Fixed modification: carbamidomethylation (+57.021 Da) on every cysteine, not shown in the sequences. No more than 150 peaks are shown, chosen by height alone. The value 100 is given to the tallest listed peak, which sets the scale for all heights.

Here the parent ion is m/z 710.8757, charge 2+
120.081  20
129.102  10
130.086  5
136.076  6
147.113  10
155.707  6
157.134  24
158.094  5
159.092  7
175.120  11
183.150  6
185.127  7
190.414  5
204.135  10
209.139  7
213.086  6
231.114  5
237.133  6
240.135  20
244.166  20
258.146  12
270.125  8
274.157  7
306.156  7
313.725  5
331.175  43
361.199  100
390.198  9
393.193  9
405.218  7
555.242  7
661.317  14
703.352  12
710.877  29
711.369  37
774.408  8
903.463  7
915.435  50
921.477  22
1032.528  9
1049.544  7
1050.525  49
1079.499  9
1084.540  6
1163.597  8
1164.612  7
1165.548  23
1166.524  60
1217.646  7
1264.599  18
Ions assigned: 147.113 (y1 +K), 204.135 (y2 +G), 390.198 (y4 +GE), 661.317 (y6 +RN(deam)), 774.408 (y7 +L), 921.477 (y8 +F), 1050.525 (y9 +E), 1163.597 (y10 +L), 258.146 (b3 +GSL), 129.102 (y1-H2O), 130.086 (y1-NH3), 903.463 (y8-H2O), 1032.528 (y9-H2O), 240.135 (b3-H2O), 710.877 (prec^2), 120.081 (imm. F)
Rank 1: GSLLEFLRN(deam)GEGK (high, 95%)
PTMs: deamidation on N9 | Formula: C62H101N17O21 | Monoisotopic mass: 1419.7358 Da | Precursor error: +0.7 ppm | Bond coverage: 8 of 12 | Stretches of unproven order: G1-L3, R8-N9, G10-E11

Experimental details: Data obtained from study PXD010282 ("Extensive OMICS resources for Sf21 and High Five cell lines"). The study covers Spodoptera frugiperda and Trichoplusia ni. The sample: strain: High Five; material: cells; extract: tryptic peptides, high pH reversed-phase prefractionated; method: MaxQuant Andromeda peak list, HCD FTMS. Peptides were generated by digestion with trypsin. Fragment peaks have been charge-reduced to 1+ wherever their charge could be determined.